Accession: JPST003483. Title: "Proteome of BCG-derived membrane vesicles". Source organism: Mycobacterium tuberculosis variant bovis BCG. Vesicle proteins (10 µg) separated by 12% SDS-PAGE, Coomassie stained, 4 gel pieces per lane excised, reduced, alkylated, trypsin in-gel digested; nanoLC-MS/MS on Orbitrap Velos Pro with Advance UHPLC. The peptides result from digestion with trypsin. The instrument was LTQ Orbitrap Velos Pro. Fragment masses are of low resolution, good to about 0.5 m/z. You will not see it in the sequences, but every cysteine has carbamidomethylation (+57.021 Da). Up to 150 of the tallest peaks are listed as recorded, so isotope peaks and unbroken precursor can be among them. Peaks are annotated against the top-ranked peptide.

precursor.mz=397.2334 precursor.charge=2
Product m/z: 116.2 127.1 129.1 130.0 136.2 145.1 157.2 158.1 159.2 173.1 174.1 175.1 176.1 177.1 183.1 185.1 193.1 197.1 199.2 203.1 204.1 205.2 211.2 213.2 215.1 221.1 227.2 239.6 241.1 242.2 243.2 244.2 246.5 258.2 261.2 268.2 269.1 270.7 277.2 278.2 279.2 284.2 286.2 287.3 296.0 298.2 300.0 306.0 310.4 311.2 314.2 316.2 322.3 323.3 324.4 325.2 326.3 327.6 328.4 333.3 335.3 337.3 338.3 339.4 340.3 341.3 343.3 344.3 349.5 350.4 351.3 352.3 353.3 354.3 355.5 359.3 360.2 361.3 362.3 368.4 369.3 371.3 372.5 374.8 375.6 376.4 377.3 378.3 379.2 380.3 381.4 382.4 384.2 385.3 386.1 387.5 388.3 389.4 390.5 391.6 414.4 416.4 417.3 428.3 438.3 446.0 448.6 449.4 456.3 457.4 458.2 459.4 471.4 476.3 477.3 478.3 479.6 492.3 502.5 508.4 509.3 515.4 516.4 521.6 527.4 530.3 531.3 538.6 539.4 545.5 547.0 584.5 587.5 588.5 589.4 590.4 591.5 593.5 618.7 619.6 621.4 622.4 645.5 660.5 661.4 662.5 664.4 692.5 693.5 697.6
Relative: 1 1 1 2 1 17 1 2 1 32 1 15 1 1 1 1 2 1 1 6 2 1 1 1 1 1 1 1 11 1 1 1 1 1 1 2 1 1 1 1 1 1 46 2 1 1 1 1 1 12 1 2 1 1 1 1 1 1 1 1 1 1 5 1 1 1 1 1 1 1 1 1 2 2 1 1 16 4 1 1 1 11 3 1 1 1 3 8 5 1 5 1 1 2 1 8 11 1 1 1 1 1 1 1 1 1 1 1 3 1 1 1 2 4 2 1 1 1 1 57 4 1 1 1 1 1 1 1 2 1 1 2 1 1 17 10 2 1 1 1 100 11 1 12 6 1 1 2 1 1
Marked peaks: y1 at 175.1; y2 at 338.3; y4 at 508.4; y5 at 621.4; y5^2 at 311.2; b2 at 173.1; b3 at 286.2; b5 at 456.3; y1-NH3 at 158.1; y3-H2O at 377.3; y3-NH3 at 378.3; b4-H2O at 381.4; a2 at 145.1; a4 at 371.3; prec-H2O^2 at 388.3; b4-H2O+i at 382.4; b5+i at 457.4; y4+i at 509.3; y5+i at 622.4
Assignment: TALLGYR (0.99)
Elemental formula: C36H60N10O10; Monoisotopic mass: 792.4494 Da; Mass error: +3.6 ppm; Backbone bonds with an ion: 4 of 6; Protein match: Uncharacterized protein Rv1342c (Rv1342c, P9WM19); Location: 23-29; Species: Mycobacterium tuberculosis; Order not fixed by the main ion series: T1-A2, L4-G5